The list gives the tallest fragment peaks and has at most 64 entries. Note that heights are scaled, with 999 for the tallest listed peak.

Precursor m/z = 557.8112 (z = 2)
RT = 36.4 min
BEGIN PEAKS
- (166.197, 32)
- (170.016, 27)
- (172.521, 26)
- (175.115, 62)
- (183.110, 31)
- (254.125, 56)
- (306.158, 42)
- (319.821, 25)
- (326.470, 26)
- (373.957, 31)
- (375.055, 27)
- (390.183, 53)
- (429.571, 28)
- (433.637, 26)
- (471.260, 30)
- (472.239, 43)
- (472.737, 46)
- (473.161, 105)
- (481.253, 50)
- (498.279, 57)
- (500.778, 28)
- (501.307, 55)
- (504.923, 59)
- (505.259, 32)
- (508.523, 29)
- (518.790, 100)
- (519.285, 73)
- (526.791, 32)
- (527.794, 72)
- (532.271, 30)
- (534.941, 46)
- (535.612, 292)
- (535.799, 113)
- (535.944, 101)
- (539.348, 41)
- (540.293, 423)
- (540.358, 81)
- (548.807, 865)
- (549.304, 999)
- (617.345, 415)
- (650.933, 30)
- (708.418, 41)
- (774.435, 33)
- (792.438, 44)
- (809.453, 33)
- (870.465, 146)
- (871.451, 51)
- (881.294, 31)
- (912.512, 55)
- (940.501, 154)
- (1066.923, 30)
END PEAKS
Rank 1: QVNRPLTMR
ID confidence: 0.95
Elemental formula: C46H83N17O13S; Calculated monoisotopic mass: 1113.6077 Da; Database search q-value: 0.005; Protein match: Erythroid transcription factor (GATA1, P15976); Location: 290-298; Organism: Homo sapiens; Observed mass: 1113.608 Da; Order not fixed by the main ion series: Q1-R4, P5-L6
Explained peaks: [(306.16, "y2 +MR"), (617.35, "y5 +PLT"), (498.28, "b4"), (708.42, "b6 +PL"), (809.45, "b7 +T"), (940.50, "b8 +M"), (390.18, "y3-NH3"), (870.47, "y7-NH3"), (481.25, "b4-NH3"), (792.44, "b7-NH3"), (912.51, "a8"), (548.81, "precursor-H2O++"), (549.30, "precursor-NH3++")]

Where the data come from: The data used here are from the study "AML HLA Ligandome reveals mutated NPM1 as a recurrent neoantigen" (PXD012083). The material is from Homo sapiens. Sample conditions: material: peripheral blood mononuclear cells; clinical group: acute myeloid leukemia; extract: HLA-bound peptides (immunoprecipitation). Protease treatment was omitted before the peptides were measured. Spectra were acquired by CID fragmentation.